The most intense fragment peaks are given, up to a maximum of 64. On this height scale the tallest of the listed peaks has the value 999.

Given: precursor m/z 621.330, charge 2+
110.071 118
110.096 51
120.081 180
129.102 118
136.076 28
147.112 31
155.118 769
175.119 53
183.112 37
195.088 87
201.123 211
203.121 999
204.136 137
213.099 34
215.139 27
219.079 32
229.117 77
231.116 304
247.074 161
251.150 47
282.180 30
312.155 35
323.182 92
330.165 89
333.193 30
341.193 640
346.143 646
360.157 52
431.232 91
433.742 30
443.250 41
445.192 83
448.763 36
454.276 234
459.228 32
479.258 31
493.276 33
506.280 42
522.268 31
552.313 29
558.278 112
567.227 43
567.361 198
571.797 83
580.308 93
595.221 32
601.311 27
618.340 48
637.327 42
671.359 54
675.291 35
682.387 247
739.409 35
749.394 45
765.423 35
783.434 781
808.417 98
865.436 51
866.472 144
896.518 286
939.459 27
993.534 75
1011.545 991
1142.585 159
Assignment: VMDITDIIHGK 0.99
Molecular formula: C54H92N14O17S | Calculated mass: 1240.6486 Da | Matched intensity: 77% | Bonds covered: 10 of 10 | Source protein: Dedicator of cytokinesis protein 5 (DOCK5, Q9H7D0) | Position in protein: 326-336 | Neutral mass: 1240.645 Da
Annotated peaks:
imm H 110.07
y1-18 129.10
y1 147.11
int(HG) 195.09
int(DI-28) 201.12
a2 203.12
y2 204.14
int(IT) 215.14
int(MD-28) 219.08
int(DI) 229.12
b2 231.12
int(MD) 247.07
int(IH) 251.15
int(DIT-18) 312.16
y3-18 323.18
int(DIT) 330.17
y3 341.19
b3 346.14
int(MDI) 360.16
a4 431.23
int(ITDI) 443.25
int(DITD) 445.19
y8^2+ 448.76
y4 454.28
b4 459.23
int(DIIH) 479.26
y9^2+ 506.28
y5 567.36
y10^2+ 571.80
y6 682.39
y7-18 765.42
y7 783.43
y8 896.52
y9-18 993.53
y9 1011.55
y10 1142.59

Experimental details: Sample origin: Homo sapiens. Ions fragmented via HCD.